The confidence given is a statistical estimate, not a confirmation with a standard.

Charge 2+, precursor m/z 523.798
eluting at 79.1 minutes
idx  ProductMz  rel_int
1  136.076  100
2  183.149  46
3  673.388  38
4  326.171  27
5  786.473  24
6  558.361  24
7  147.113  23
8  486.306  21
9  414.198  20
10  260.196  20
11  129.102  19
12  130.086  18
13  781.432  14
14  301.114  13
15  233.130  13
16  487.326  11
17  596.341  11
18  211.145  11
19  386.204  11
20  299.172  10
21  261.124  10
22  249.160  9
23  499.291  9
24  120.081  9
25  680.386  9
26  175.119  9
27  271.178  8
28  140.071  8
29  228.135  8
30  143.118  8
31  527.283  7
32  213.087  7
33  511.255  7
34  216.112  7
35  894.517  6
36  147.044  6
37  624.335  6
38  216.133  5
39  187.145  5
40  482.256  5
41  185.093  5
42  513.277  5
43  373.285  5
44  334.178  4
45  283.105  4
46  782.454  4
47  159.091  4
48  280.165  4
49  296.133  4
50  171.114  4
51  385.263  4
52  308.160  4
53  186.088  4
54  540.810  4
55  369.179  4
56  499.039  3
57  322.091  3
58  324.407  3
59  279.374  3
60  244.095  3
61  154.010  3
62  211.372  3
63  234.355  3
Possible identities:
1. YPLDAGGLLK - 0.99
Mods: none
Matched intensity: 63%
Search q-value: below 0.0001
Species: Proteus mirabilis
Residues whose order the peaks leave open: Y1-P2
Ion assignments:
  129.102 y1-18
  130.086 y1-17
  136.076 Imm-Y
  143.118 int GL-28
  147.113 y1
  171.114 int GL
  183.149 int PL-28
  186.088 int AGG
  211.145 int PL
  228.135 int GGL
  233.130 a2
  244.095 int DAG
  260.196 y2
  261.124 b2
  299.172 int AGGL
  301.114 int DAGG
  326.171 int PLD
  373.285 y3
  487.326 y5
  511.255 int PLDAGG
  558.361 y6
  673.388 y7
  786.473 y8

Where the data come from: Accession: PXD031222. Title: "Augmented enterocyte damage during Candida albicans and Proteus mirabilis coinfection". Species in the dataset: Candida albicans and Proteus mirabilis HI4320. Experimental condition: strain: HI4320; medium: KBM cell culture medium; treatment: none (unconditioned medium); time: 5 h. The protease used was trypsin. Instrument | Q Exactive HF.